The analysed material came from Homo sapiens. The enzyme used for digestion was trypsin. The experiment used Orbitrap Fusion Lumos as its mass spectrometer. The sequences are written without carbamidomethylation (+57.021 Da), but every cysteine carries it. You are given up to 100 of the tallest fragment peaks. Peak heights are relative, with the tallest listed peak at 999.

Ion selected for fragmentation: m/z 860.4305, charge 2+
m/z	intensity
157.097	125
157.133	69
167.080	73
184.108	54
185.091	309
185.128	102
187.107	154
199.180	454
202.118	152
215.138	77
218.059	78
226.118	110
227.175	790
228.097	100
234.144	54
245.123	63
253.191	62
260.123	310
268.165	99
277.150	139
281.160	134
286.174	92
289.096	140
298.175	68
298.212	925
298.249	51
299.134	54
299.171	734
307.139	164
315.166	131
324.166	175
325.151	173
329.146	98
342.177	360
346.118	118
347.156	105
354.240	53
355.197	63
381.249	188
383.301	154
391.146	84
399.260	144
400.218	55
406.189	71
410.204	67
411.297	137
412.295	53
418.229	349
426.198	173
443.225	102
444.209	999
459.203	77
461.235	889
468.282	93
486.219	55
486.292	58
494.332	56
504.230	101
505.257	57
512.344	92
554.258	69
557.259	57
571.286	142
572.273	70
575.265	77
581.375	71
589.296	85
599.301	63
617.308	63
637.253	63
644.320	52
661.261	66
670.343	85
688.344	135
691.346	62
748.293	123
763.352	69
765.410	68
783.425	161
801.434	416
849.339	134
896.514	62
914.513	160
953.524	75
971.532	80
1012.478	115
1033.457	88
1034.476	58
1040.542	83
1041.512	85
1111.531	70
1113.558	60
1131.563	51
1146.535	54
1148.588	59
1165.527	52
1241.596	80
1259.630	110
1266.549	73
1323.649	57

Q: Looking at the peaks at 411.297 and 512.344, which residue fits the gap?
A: Spacing 101.047 -> threonine (T), residue mass 101.048.

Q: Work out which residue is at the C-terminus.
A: That is threonine (T).

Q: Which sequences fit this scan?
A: LLALTSSDLGCQPSR[+0.9840]T (prob. 0.90)

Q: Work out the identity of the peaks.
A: internal-PS-CO 157.097, internal-LA-CO 157.133, internal-PS-H2O 167.080, internal-PS 185.091, internal-LA 185.128, a2 199.180, internal-LT 215.138, internal-GC 218.059, internal-QP 226.118, b2 227.175, internal-SR[+0.9840] 245.123, y2-NH3 260.123, internal-ALT-H2O 268.165, y2 277.150, internal-ALT 286.174, internal-CQ 289.096, b3 298.212, internal-PSR[+0.9840]-H2O 324.166, internal-PSR[+0.9840] 342.177, internal-GCQ 346.118, y3-NH3 347.156, a4 383.301, internal-TSSD 391.146, internal-LALT 399.260, b4 411.297, y4-H2O 443.225, y4-NH3 444.209, internal-LGCQ 459.203, y4 461.235, b5-H2O 494.332, b5 512.344, y5-H2O 571.286, y5-NH3 572.273, y5 589.296, b8-H2O 783.425, b8 801.434, b9-H2O 896.514, b9 914.513, b10-H2O 953.524, b10 971.532, b11-H2O 1113.558, b11 1131.563, b12 1259.630

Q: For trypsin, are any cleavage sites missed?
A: Missed cleavages: none.

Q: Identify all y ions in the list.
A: y2, y4 and y5.

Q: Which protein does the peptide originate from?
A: Transmembrane protein 192 (TMEM192, Q8IY95), residues 256 to 271.